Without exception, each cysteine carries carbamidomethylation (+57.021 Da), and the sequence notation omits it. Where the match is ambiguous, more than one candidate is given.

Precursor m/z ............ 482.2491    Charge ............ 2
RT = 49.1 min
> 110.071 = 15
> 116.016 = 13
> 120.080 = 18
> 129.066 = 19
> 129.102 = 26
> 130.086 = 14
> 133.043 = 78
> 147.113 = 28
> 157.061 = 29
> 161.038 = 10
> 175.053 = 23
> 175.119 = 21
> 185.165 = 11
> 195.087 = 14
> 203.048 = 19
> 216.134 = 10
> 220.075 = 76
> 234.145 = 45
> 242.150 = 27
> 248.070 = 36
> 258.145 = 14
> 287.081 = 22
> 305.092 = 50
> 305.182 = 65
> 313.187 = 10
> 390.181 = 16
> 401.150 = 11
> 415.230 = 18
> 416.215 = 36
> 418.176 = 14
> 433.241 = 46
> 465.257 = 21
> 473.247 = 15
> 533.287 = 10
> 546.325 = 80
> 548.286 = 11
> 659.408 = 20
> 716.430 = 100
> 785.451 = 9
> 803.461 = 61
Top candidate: CSGLLQASK
Posterior probability: 0.99
Elemental formula: C39H70N12O14S
Monoisotopic mass: 962.4855 Da
Mass error: -1.9 ppm
Share of listed intensity explained: 79%
Backbone bonds with an ion: 8 of 8
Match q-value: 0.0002
Residues whose order the peaks leave open: none
Ion assignments: 147.113 [y1] | 234.145 [y2] | 305.182 [y3] | 433.241 [y4] | 546.325 [y5] | 659.408 [y6] | 716.430 [y7] | 803.461 [y8] | 248.070 [b2] | 305.092 [b3] | 418.176 [b4] | 129.102 [y1-H2O] | 130.086 [y1-NH3] | 216.134 [y2-H2O] | 415.230 [y4-H2O] | 416.215 [y4-NH3] | 785.451 [y8-H2O] | 287.081 [b3-H2O] | 133.043 [a1] | 220.075 [a2] | 390.181 [a4] | 473.247 [prec-H2O^2+] | 242.150 [int LQ] | 258.145 [int SGL] | 313.187 [int LQA]

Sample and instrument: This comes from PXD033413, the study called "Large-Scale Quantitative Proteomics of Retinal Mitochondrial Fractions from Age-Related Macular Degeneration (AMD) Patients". Biological source: Homo sapiens. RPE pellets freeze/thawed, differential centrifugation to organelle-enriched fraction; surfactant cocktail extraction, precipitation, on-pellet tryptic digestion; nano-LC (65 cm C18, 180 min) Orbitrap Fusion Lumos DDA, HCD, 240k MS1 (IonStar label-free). Recorded for this sample: material: retinal pigment epithelium, organelle-enriched fraction; clinical group: early AMD (Minnesota Grading System stage 2). Peptides were produced with trypsin as the protease. Run on Orbitrap Fusion Lumos.